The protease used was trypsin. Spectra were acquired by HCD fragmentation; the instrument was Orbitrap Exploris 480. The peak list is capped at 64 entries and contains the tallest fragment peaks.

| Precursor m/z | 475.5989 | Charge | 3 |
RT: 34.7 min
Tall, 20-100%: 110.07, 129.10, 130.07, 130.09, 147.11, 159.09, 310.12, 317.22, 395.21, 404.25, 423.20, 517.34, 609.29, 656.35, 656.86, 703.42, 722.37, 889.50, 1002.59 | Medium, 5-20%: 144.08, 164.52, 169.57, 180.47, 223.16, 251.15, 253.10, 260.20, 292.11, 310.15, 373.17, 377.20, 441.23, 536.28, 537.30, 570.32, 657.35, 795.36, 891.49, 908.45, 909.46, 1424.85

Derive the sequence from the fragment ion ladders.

Converting the precursor at m/z 475.5989 (3+) to neutral mass gives 1423.775 Da.

y ions in order from the C-terminus, measured from water plus a proton (19.018):
y1 147.11: +128.09 = K
y2 260.20: +113.09 = L/I
y3 317.22: +57.02 = G
y4 404.25: +87.03 = S
y5 517.34: +113.09 = L/I
y6 703.42: +186.08 = W
y7 889.50: +186.08 = W
y8 1002.59: +113.09 = L/I
Going from the last y ion to the whole peptide (MH+): 422.19 = an unassigned stretch

b series, read from the N-terminus, starting from a proton (1.007):
b(n) 423.20: +422.19 = an unassigned stretch
b(n) 536.28: +113.08 = L/I
b(n) 722.37: +186.09 = W
b(n) 908.45: +186.08 = W

Reading, N- to C-terminus: [422.19]LWWLSGLK (unresolved stretches are given as masses). L = Leu or Ile.

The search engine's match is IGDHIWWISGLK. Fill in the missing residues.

The gap of 422.19 is IGDH, calculated 422.191.
Whole peptide: calculated 1423.761 Da, measured 1423.775.

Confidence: 99%
Fragment assignments: 110.07 -> imm. H; 129.10 -> y1-H2O; 130.09 -> y1-NH3; 147.11 -> y1; 159.09 -> imm. W; 223.16 -> int. HI-CO; 251.15 -> int. HI; 253.10 -> int. DH; 260.20 -> y2; 310.12 -> int. GDH; 317.22 -> y3; 373.17 -> int. WW; 395.21 -> a4; 404.25 -> y4; 423.20 -> b4; 517.34 -> y5; 536.28 -> b5; 570.32 -> y9^2; 656.35 -> y11^2; 656.86 -> y11^2 M+1; 703.42 -> y6; 722.37 -> b6; 889.50 -> y7; 908.45 -> b7; 1002.59 -> y8